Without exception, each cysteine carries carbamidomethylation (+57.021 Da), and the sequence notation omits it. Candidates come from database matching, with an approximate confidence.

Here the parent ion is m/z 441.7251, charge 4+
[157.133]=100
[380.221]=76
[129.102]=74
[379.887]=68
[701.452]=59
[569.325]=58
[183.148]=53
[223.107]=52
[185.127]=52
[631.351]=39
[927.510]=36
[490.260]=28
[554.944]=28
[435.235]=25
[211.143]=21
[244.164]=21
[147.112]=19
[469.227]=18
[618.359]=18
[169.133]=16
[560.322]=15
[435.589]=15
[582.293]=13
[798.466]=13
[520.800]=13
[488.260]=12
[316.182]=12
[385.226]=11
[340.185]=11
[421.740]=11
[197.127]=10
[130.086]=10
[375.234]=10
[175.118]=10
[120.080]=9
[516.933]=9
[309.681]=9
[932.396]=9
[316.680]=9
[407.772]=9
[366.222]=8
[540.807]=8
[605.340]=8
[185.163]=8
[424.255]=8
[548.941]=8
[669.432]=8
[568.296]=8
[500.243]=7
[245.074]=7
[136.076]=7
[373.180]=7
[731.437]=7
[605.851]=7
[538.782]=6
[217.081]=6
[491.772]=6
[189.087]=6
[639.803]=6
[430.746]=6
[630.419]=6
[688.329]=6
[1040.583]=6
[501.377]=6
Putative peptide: TDRIDSTDELKDSIR (near certain)
Mods: none
Molecular formula: C71H122N22O30
Intensity explained: 16%
Cleavages seen: 13 of 14
Protein match: Methyltransferase domain-containing protein (metl-13, Q17539)
Organism: Caenorhabditis elegans
Observed mass: 1762.871 Da
Marked peaks:
175.118	y1
375.234	y3
490.260	y4
618.359	y5
309.681	y5^2
731.437	y6
366.222	y6^2
430.746	y7^2
488.260	y8^2
538.782	y9^2
582.293	y10^2
639.803	y11^2
554.944	y14^3
217.081	b2
373.180	b3
688.329	b6
421.740	y7-H2O^2
189.087	a2

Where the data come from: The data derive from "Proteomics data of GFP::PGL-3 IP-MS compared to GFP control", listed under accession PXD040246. Organism(s): Caenorhabditis elegans. The sample: material: embryos; treatment: heat stress (26 °C); extract: GFP-Trap immunoprecipitation. The peptides come from proteins digested with trypsin. Acquired on Orbitrap Exploris 480 with HCD.